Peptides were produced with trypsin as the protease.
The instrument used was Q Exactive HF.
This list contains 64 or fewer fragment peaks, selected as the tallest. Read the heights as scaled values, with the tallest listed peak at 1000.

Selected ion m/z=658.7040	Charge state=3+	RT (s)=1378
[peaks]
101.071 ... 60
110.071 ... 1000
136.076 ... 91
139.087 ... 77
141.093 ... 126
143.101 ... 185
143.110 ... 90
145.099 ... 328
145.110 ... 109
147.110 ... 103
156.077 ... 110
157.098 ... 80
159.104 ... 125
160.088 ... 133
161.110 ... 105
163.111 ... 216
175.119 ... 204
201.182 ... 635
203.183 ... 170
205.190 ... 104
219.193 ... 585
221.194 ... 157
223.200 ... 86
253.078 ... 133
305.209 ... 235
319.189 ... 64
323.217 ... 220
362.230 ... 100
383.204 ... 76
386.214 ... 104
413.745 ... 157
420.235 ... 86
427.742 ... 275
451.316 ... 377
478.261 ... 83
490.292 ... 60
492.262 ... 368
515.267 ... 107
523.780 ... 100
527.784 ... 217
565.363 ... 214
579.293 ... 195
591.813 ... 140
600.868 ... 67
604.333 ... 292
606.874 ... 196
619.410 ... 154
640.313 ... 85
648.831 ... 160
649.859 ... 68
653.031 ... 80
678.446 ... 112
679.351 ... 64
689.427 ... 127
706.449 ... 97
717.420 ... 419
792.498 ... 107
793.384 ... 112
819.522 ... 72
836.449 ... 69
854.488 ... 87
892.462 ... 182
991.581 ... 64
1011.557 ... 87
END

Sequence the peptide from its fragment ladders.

The 3+ precursor ion, m/z 658.7040, has neutral mass 1973.090 Da.

y ions read from the C-terminal end; the starting point is water plus a proton (19.018):
y1 451.316: +432.298 = K(+304.21)
y2 565.363: +114.047 = N
y3 678.446: +113.083 = L/I
y4 792.498: +114.052 = N
y6 991.581: +199.083 = a gap that may be A + Q (this step gives no order)
MH+ - last y ion: 982.52 = a gap, left open

b series, read from the N-terminus, beginning at a proton (1.007):
b1 362.230: +361.223 = G with the terminal +304.21
b2 490.292: +128.062 = Q
b3 604.333: +114.041 = N
b4 717.420: +113.087 = L/I
b5 854.488: +137.068 = H

Between the cleavages of b 854.488 and y 991.581, by the precursor mass: 129.04 = E

Combined: (+304.21)-GQNLHE<199.083>NLNK(+304.21). These steps give only the mass of each gap. L stands for leucine or isoleucine, which have the same mass.

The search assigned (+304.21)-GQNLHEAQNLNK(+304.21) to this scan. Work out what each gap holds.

199.083 Da is AQ, whose residues add up to 199.096.
Peptide mass: 1973.090 Da (calculated).

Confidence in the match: confident
Ions assigned: 451.316 = y1 | 565.363 = y2 | 678.446 = y3 | 792.498 = y4 | 991.581 = y6 | 362.230 = b1 | 490.292 = b2 | 604.333 = b3 | 717.420 = b4 | 854.488 = b5 | 427.742 = b5(2+) | 492.262 = b6(2+) | 527.784 = b7(2+) | 591.813 = b8(2+) | 648.831 = b9(2+) | 640.313 = b9-NH3(2+) | 689.427 = a4 | 653.031 = precursor-NH3(3+) | 101.071 = imm(Q) | 110.071 = imm(H)